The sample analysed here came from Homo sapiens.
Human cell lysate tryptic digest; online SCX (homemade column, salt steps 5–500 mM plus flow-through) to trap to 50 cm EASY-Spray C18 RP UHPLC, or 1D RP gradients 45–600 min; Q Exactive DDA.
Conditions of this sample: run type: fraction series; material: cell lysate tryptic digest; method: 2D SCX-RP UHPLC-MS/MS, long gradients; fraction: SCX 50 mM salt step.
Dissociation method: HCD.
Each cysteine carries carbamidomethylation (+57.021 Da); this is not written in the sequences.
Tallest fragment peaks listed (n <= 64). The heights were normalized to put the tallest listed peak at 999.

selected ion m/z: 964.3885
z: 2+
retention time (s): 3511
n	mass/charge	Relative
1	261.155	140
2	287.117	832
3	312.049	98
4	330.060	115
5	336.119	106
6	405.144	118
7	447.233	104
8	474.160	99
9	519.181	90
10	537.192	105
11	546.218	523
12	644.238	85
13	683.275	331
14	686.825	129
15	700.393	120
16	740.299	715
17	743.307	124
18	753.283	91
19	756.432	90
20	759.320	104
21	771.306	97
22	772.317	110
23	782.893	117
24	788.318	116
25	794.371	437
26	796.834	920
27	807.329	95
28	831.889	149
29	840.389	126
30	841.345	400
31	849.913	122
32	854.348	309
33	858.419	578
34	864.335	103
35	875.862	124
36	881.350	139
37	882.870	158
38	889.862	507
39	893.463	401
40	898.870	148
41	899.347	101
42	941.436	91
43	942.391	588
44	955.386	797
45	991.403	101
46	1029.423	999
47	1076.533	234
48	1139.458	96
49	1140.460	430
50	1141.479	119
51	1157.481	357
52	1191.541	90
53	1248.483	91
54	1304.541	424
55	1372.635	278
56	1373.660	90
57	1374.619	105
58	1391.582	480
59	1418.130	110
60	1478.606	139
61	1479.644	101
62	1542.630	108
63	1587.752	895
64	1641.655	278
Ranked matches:
#1 YGDGGSSFQSTTGHCVHM (confidence 99%)
Modifications: only the fixed ones
Chemical formula: C79H114N24O29S2
Calculated mass: 1926.7625 Da
Explained intensity: 61%
Source protein: Heterogeneous nuclear ribonucleoprotein H2 (HNRNPH2, P55795)
Protein positions: 276-293
Taxon: Homo sapiens
Neutral mass: 1926.762 Da
Residues the ladder does not order: Y1-G2, C15-V16
Peak assignments:
ion	m/z
y2+ +HM	287.117
y4+ +CV	546.218
y5+ +H	683.275
y6+ +G	740.299
y7+ +T	841.345
y8+ +T	942.391
y9+ +S	1029.423
y10+ +Q	1157.481
y11+ +F	1304.541
y12+ +S	1391.582
y13+ +S	1478.606
y15++ +GG	796.834
y16++ +D	854.348
b3+ +YGD	336.119
b6+ +GGS	537.192
b9+ +SFQ	899.347
b16+	1641.655
b17++ +H	889.862
y10-H2O+	1139.458
y10-NH3+	1140.460
y14-H2O++	759.320
y15-NH3++	788.318
b6-H2O+	519.181
b8-H2O+	753.283
b9-H2O+	881.350
p-H2O++	955.386